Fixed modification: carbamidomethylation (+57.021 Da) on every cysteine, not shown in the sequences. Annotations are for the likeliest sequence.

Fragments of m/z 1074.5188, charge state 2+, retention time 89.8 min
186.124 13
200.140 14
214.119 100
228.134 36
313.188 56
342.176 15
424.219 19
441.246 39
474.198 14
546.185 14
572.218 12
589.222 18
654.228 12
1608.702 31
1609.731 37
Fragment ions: 186.124 [a2], 200.140 [int. VQ-CO], 214.119 [b2], 228.134 [int. VQ], 313.188 [b3], 342.176 [int. NVQ], 424.219 [b4-NH3], 441.246 [b4], 474.198 [int. PNFD], 589.222 [int. PNFDD], 1608.702 [y13]
Peptide: VNVQVPNFDDFFTTYDVK 60%
Observed mass: 2147.023 Da

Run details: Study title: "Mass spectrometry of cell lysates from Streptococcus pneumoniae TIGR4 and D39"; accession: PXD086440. Species listed for the study: Streptococcus pneumoniae TIGR4 and Streptococcus pneumoniae D39. Filtered lysates separated on Superdex 75 SEC; fractions 4-5 concentrated (10 kDa cutoff), run on 12% SDS-PAGE, Coomassie-stained bands excised and trypsin-digested; LC-MS/MS on Q Exactive HF. Conditions of this sample: strain: TIGR4; genotype: wild type; material: cell lysate; extract: size-exclusion fractions 4-5, >10 kDa, SDS-PAGE band. Proteolysis was carried out with trypsin. Data acquired on Q Exactive HF.